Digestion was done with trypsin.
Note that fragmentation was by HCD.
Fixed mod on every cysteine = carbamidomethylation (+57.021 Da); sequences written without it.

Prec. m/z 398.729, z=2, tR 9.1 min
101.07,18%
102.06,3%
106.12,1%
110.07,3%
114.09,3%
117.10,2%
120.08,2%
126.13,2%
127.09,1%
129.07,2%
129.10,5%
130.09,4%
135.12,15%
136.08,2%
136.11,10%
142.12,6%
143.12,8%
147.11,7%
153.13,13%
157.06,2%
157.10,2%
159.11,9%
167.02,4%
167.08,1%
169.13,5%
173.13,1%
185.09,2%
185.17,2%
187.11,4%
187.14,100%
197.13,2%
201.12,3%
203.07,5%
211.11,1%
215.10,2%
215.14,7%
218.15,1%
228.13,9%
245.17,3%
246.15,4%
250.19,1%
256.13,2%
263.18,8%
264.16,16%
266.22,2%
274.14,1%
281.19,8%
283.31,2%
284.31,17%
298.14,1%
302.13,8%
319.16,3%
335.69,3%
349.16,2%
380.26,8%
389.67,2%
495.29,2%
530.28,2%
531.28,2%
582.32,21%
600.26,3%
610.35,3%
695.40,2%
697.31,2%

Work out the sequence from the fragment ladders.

Precursor at m/z 398.729 and 2+, hence neutral mass 795.443 Da.

From a start of water plus a proton (19.018), the y ions read from the C-terminal end:
y1 153.13: +134.11 = K(+6.02)
y2 281.19: +128.06 = Q
y3 380.26: +99.07 = V
y4 495.29: +115.03 = D
y5 582.32: +87.03 = S
y6 695.40: +113.08 = L/I
MH+ exceeds the last y ion by 101.05, corresponding to T

The peptide that matches is TLSDVQK(+6.02), with a calculated mass of 795.443 Da. The mass differences alone cannot distinguish L from I.

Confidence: 99%
Assigned peaks: 101.07: imm. Q; 135.12: y1-H2O+; 136.11: y1-NH3+; 153.13: y1+; 173.13: internal LS-CO; 187.11: internal DV-CO; 187.14: a2+; 197.13: b2-H2O+; 201.12: internal LS; 203.07: internal SD; 215.10: internal DV; 215.14: b2+; 228.13: internal VQ; 263.18: y2-H2O+; 264.16: y2-NH3+; 281.19: y2+; 302.13: internal SDV; 380.26: y3+; 495.29: y4+; 582.32: y5+; 695.40: y6+